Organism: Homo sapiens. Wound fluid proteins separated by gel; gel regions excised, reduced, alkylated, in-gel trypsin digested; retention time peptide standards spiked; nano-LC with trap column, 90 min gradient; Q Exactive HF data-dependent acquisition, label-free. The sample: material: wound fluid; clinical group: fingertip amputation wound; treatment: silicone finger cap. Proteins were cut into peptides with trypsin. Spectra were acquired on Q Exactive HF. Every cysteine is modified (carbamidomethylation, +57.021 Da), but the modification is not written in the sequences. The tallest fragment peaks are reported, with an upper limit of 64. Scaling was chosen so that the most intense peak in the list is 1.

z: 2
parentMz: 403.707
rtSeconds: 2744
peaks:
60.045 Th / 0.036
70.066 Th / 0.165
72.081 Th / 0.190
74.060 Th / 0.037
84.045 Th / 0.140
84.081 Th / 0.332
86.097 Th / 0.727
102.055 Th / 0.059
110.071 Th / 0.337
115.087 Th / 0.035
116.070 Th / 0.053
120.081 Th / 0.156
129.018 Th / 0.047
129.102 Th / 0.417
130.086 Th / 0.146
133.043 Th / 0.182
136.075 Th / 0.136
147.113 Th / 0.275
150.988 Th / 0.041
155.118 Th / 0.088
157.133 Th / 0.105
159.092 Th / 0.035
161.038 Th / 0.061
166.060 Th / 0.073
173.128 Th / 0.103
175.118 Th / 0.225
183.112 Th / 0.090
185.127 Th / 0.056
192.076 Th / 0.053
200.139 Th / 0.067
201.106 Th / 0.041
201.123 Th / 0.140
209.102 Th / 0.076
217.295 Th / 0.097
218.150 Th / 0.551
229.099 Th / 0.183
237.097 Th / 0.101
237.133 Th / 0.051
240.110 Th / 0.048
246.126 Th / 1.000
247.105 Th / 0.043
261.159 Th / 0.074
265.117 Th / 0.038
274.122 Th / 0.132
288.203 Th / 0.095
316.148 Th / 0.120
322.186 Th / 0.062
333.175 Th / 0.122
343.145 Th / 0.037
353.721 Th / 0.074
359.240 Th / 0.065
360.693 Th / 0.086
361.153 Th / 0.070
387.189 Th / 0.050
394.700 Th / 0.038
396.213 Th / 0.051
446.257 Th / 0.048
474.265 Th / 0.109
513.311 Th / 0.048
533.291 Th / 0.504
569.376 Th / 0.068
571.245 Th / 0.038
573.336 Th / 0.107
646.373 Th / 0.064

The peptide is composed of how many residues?
It has 7 residues.

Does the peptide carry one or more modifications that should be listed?
Negative.

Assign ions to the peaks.
immonium S = 60.045; immonium K-NH3 = 84.081; immonium L/I = 86.097; y1-H2O = 129.102; y1-NH3 = 130.086; a1 = 133.043; y1 = 147.113; y2-H2O = 200.139; y2-NH3 = 201.123; y2 = 218.150; a2 = 246.126; b2 = 274.122; y3-NH3 = 316.148; y3 = 333.175; b3-H2O = 343.145; b3 = 361.153; internal-SLDA = 387.189; p-H2O 2+ = 394.700; y4 = 446.257; y5 = 533.291; b5-H2O = 571.245; y6 = 646.373

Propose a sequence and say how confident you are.
CLSLDAK
Match probability: 0.99

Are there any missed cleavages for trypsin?
No missed sites.

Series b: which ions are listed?
b2 and b3.